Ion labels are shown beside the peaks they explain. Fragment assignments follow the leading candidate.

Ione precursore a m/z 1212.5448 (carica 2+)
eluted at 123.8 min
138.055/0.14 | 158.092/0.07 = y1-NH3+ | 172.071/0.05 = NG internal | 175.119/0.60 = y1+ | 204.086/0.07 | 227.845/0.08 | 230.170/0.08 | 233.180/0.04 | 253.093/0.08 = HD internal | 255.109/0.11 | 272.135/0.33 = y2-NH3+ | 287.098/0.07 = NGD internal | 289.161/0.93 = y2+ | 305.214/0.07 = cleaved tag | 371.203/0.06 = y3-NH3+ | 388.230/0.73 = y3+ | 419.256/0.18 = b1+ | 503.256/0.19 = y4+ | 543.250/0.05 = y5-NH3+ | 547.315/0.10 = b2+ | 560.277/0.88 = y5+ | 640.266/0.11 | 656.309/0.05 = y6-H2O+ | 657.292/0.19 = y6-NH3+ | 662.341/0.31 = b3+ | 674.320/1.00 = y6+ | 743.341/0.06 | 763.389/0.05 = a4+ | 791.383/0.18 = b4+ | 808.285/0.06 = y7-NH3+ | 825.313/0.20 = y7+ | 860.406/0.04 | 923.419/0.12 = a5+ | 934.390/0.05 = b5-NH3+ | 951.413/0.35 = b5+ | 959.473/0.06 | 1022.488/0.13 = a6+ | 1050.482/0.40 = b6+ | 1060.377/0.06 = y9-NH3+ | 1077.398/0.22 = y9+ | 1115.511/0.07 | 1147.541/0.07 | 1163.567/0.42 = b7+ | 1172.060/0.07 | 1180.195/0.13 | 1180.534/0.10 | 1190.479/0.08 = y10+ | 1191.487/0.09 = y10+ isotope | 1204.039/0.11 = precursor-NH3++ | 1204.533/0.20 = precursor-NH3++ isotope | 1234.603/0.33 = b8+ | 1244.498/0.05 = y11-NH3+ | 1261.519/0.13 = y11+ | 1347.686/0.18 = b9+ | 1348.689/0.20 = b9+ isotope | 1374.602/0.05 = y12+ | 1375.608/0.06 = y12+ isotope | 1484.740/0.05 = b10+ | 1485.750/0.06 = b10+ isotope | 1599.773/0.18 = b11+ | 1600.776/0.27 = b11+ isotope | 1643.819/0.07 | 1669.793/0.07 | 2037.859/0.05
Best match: [TMTpro]-NQDEC[Carbamidomethyl]VIALHDC[Trioxidation]NGDVNR 90%
Chemical formula: C89[13C]7H155N29[15N]2O38S2; Matched intensity: 88%; Bond coverage: 17 of 17; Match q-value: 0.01; Protein: Ubiquitin-associated protein 2-like (UBAP2L, Q14157); Residues: 64-81; Observed mass: 2423.075 Da

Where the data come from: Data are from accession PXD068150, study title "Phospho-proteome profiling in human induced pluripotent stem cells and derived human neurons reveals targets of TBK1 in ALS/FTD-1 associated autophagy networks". Organism: Homo sapiens. Experimental condition: method: TMTpro 18-plex, Orbitrap HCD MS2. Enzyme used for proteolysis: trypsin. Fragmentation was carried out by HCD.